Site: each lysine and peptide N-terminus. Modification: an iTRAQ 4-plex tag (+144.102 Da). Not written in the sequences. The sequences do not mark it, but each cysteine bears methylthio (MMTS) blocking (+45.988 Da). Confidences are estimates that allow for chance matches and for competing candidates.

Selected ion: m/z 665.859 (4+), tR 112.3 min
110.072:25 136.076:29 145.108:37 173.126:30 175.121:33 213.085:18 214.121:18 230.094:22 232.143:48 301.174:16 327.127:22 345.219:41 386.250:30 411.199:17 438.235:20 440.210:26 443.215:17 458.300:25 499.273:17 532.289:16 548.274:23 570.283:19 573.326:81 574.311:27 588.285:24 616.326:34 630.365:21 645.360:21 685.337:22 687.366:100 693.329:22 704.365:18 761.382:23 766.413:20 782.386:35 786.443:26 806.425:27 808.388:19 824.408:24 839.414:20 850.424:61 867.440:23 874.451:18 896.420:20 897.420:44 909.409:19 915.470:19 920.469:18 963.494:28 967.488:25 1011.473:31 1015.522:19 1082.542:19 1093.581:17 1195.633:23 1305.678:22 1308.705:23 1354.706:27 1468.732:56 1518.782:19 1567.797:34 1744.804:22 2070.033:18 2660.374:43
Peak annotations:
Imm-Y 136.076
cleaved tag 145.108
y_1 175.121
b_1 232.143
int. PDN 327.127
b_2 345.219
b_3 458.300
y_4 532.289
b_4 573.326
y_5-17 616.326
b_5 630.365
y_11-17^2 645.360
b_6 687.366
y_6 704.365
b_7 786.443
y_7-17 850.424
y_7 867.440
b_8 915.470
y_8-17 963.494
y_9 1093.581
b_12 1354.706
b_13 1468.732
y_13 1518.782
b_14 1567.797
y_19-18 2070.033
Rank 1: SLLDGGVEARPDNVLLYATSNRR 99%
Modifications: only the fixed ones
Formula: C111[13C]3H190N35[15N]O37
Calculated mass: 2659.4164 Da
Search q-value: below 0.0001
Organism: Acidithiobacillus ferrooxidans
Neutral mass: 2659.407 Da

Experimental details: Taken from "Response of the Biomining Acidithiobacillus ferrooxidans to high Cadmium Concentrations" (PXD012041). The origin of the sample is Acidithiobacillus ferrooxidans ATCC 53993. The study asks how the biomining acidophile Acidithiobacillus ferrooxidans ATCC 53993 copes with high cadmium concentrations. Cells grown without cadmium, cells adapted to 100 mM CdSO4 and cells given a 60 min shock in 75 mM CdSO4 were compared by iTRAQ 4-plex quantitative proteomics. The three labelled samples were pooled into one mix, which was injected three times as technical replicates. Recorded for this sample: strain: ATCC 53993; material: cells; itraq mix: control (114), adapted to 100 mM CdSO4 (115), 60 min shock in 75 mM CdSO4 (116). Proteins were subjected to digestion with trypsin. Instrument used: TripleTOF 5600.